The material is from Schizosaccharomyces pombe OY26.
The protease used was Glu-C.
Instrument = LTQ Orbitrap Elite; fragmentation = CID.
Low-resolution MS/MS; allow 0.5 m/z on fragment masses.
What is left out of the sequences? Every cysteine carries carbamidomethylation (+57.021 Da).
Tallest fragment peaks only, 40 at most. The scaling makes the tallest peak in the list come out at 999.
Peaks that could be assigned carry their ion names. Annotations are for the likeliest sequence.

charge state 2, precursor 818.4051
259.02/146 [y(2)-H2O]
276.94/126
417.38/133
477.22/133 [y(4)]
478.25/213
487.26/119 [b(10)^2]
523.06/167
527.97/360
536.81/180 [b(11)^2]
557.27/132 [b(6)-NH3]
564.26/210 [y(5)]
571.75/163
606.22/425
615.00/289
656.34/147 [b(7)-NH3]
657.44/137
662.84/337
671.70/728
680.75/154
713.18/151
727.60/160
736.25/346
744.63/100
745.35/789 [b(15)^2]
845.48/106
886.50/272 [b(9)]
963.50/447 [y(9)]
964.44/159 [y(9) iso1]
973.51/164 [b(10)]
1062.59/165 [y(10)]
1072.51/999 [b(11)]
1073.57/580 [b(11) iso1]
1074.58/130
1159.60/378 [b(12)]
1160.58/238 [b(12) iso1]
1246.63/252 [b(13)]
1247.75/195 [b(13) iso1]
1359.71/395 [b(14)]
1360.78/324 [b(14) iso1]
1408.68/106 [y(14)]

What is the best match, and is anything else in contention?
NLGAAM[Oxidation]VGRSVSSLEE
Probability correct: 0.99
Could also be: none found

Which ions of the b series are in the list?
b9, b10, b11, b12, b13, b14 and b15.

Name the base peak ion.
m/z 1072.51 represents b(11), namely the first 11 residues (NLGAAMVGRSV), charge 1+.